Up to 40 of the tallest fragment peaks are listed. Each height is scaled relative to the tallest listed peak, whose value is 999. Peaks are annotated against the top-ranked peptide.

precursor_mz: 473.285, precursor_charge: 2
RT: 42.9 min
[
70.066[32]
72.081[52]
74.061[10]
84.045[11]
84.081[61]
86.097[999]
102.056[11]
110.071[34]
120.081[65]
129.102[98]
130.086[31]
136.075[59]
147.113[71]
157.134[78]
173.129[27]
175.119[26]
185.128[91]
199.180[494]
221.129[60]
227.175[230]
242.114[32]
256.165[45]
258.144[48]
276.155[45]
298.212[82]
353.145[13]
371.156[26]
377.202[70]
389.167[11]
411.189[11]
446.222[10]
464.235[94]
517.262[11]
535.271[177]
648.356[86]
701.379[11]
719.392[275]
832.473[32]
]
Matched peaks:
74.061 → imm(T)
84.045 → imm(E-H2O)
84.081 → imm(K-NH3)
86.097 → imm(L/I)
102.056 → imm(E)
129.102 → y1-H2O+
130.086 → y1-NH3+
147.113 → y1+
157.134 → internal-LA-CO
185.128 → internal-LA
199.180 → a2+
227.175 → b2+
256.165 → internal-AIA
258.144 → y2-H2O+
276.155 → y2+
298.212 → b3+
377.202 → y3+
389.167 → internal-ASTE
446.222 → y4-H2O+
464.235 → y4+
517.262 → y5-H2O+
535.271 → y5+
648.356 → y6+
701.379 → y7-H2O+
719.392 → y7+
832.473 → y8+
Putative peptide: LLAIASTEK
Match confidence: 99%
Alternatives: none in contention
Elemental formula: C42H76N10O14
Bonds covered: 8 of 8
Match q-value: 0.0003
Protein match: Uncharacterized protein (DPMN_083588, A0A9D3Y9L5)
Precursor neutral mass: 944.555 Da
Order taken from the database: none

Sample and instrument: Sampled organism(s): Dreissena polymorpha. Digestion: trypsin. Spectrometer: Q Exactive HF.